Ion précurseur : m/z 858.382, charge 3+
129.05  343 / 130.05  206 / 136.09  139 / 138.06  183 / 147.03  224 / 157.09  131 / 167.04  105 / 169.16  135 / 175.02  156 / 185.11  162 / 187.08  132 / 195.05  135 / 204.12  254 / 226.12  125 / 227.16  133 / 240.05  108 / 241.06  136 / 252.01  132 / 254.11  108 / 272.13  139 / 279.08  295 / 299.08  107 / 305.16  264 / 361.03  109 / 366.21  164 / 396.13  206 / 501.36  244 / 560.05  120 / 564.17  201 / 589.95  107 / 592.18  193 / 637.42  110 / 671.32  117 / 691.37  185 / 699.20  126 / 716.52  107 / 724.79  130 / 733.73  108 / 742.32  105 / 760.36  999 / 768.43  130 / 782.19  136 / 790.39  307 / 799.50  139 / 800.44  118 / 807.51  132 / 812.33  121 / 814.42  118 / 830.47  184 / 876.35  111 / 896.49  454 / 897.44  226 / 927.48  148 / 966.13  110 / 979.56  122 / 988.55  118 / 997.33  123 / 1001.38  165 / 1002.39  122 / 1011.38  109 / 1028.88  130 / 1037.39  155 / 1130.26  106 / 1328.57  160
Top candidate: DGS[Phospho]TRLSLDDDGNHNPPSNPVTGK, 0.45; alternatively DGSTRLS[Phospho]LDDDGNHNPPSNPVTGK, 0.30; alternatively DGST[Phospho]RLSLDDDGNHNPPSNPVTGK, 0.20
These differ only in where the modification sits.
Source protein: Bridge-like lipid transfer protein family member 3B (Bltp3b, A2RSJ4) | Location: 1014-1037 | Observed mass: 2572.124 Da
Annotation (top candidate):
mz,ion
129.05,y1-H2O
147.03,y1
187.08,y2-NH3
204.12,y2
299.08,b5(2+)
305.16,y3
501.36,y5
782.19,b14(2+)
790.39,b15-H3PO4(2+)
799.50,y8
812.33,b8-H3PO4
830.47,b15-H2O(2+)
896.49,y9
897.44,y9 isotope
927.48,b9-H3PO4 or b17-H2O(2+)
1037.39,b19(2+)
1328.57,b13-H3PO4

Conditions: The sample was sourced from Mus musculus. These spectra were measured on Orbitrap Fusion Lumos. Fragments were measured at unit resolution, so match them within 0.5 m/z.